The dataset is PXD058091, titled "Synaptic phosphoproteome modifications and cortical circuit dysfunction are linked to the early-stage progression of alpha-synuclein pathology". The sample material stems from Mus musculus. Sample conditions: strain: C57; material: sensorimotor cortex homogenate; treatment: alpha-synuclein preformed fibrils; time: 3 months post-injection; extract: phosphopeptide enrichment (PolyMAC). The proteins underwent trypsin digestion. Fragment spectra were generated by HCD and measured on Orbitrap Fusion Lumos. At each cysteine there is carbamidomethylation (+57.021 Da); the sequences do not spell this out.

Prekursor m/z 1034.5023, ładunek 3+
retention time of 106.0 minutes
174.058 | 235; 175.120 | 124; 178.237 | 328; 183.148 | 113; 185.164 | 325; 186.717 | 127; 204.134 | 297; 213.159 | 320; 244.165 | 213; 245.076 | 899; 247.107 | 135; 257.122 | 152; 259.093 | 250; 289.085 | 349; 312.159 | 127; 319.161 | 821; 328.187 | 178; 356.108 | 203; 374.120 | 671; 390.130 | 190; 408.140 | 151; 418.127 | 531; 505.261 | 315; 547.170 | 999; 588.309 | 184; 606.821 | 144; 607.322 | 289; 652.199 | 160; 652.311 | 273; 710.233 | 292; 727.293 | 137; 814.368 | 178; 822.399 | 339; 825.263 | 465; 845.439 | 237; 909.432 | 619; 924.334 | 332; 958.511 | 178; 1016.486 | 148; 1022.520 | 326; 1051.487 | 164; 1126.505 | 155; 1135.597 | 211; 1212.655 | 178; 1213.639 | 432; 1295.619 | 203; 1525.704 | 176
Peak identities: 204.134 (y2 +GK) | 174.058 (b1 +[+42.0106]-M) | 289.085 (b2 +D) | 418.127 (b3 +E) | 547.170 (b4 +E) | 710.233 (b5 +Y) | 825.263 (b6 +D) | 924.334 (b7 +V) | 390.130 (a3) | 328.187 (internal DVI) | 356.108 (internal DEE-H2O) | 374.120 (internal DEE) | 408.140 (internal EYD)
Proposed peptide: [+42.0106]-MDEEYDVIVLGTGLTECILSGIM[+15.9949]SVNGK
Probability correct: 0.90
Mods: acetylation on the N-terminus and oxidation on M23 | Chemical formula: C132H217N31O48S3 | Intensity explained: 35% | Cleavages seen: 8 of 27 | Species: Mus musculus | Precursor neutral mass: 3100.485 Da | Residues the ladder does not order: I8-N26, G27-K28